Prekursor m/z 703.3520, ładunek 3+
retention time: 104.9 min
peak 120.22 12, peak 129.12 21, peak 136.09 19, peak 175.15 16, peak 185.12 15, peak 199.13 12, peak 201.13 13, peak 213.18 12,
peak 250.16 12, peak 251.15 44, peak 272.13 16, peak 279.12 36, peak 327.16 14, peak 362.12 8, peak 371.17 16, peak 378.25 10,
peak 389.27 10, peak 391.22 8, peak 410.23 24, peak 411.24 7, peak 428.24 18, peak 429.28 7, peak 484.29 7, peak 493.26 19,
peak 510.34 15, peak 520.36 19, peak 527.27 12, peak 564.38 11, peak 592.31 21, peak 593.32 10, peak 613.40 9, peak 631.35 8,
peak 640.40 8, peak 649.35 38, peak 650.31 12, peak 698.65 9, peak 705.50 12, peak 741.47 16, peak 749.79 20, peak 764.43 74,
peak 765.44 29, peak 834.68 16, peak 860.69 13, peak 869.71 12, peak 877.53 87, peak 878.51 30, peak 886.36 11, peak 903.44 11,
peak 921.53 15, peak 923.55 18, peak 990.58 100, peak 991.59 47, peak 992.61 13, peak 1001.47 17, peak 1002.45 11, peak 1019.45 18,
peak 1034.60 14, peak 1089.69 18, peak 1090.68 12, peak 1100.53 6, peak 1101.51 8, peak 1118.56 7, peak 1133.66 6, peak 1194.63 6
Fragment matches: y1 +R (175.15) | y3 +TL (389.27) | y4 +M (520.36) | y5 +E (649.35) | y6 +D (764.43) | y7 +L (877.53) | y8 +I (990.58) | y9 +V (1089.69) | b2 +MF (279.12) | b3 +V (378.25) | b4 +D (493.26) | b5 +V (592.31) | b9 (1019.45) | b9++ (510.34) | b10 +V (1118.56) | b15++ (860.69) | y5-H2O (631.35) | b9-H2O (1001.47) | b10-H2O (1100.53) | b10-NH3 (1101.51) | a2 (251.15) | imm F (120.22) | b5 13C (593.32) | y5 13C (650.31) | y6 13C (765.44) | y7 13C (878.51) | y8 13C (991.59) | b9-H2O 13C (1002.45) | y9 13C (1090.68)
Leading candidate: MFVDVPDNTVILDEMTLR, probability 0.99
Monoisotopic mass: 2107.0330 Da
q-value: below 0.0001
From protein: Serine-rich coiled-coil domain-containing protein 2 (Ccser2, Q3UHI0)
Position in protein: 648-665
Observed mass: 2107.034 Da
Residues whose order the peaks leave open: M1-F2, P6-T9, T16-L17

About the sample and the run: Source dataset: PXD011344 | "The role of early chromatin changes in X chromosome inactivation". The biological source of the sample is Mus musculus. Sample details: strain: TX1072 female embryonic stem cell line or derived clone; material: embryonic stem cell nuclear extract; extract: anti-FLAG immunoprecipitation, on-bead digest. Digested with trypsin. Run on Orbitrap Fusion, fragmented with HCD. Fragment m/z values are accurate only to about 0.5.